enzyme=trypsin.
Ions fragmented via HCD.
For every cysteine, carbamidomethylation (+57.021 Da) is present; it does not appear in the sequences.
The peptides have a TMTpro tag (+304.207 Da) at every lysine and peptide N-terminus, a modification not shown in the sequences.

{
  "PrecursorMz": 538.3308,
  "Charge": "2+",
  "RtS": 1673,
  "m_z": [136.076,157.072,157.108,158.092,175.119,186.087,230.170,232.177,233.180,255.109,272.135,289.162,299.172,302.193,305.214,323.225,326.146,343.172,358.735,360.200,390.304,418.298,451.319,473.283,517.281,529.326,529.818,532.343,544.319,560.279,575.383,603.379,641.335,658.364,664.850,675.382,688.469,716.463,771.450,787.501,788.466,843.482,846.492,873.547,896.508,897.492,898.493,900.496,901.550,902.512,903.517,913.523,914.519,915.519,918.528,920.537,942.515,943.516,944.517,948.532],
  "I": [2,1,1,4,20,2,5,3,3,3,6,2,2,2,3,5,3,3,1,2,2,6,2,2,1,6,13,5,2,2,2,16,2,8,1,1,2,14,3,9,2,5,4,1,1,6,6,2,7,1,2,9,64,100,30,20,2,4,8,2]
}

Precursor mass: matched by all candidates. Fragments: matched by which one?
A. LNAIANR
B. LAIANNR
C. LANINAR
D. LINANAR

Selected: A, LNAIANR.

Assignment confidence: 99%
Fragment ions: 157.108 is y1-H2O; 158.092 is y1-NH3; 175.119 is y1; 272.135 is y2-NH3; 289.162 is y2; 299.172 is int. NAI; 305.214 is cleaved tag; 343.172 is y3-NH3; 360.200 is y3; 390.304 is a1; 418.298 is b1; 473.283 is y4; 529.326 is precursor-H2O(2+); 529.818 is precursor-NH3(2+); 532.343 is b2; 544.319 is y5; 575.383 is a3; 603.379 is b3; 641.335 is y6-NH3; 658.364 is y6; 688.469 is a4; 716.463 is b4; 787.501 is b5; 873.547 is a6; 901.550 is b6